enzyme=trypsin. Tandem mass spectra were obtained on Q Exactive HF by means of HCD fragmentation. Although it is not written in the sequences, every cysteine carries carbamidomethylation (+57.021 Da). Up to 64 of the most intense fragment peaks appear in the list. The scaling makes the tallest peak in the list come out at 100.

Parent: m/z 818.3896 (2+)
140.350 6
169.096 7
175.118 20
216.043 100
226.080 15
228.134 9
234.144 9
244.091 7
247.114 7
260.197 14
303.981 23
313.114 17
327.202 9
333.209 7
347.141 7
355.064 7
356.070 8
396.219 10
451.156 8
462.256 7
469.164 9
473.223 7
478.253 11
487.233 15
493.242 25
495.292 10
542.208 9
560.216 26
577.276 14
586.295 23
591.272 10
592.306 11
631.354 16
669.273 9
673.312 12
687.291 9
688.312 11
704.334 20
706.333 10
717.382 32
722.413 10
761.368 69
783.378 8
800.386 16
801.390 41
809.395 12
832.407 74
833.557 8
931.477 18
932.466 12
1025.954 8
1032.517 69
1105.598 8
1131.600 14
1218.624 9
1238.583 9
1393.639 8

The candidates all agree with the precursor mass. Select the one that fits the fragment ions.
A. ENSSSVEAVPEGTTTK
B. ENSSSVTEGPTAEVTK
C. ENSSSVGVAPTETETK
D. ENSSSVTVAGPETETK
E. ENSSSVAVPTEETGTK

ENSSSVTVAGPETETK, listed as D.

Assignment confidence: secure, 99%
Explained peaks: 226.080 b2-H2O+; 228.134 VAG internal; 244.091 b2+; 313.114 b3-H2O+; 478.253 y4+; 687.291 b7-H2O+; 761.368 y7+; 809.395 precursor-H2O++; 832.407 y8+; 931.477 y9+; 1032.517 y10+; 1131.600 y11+; 1218.624 y12+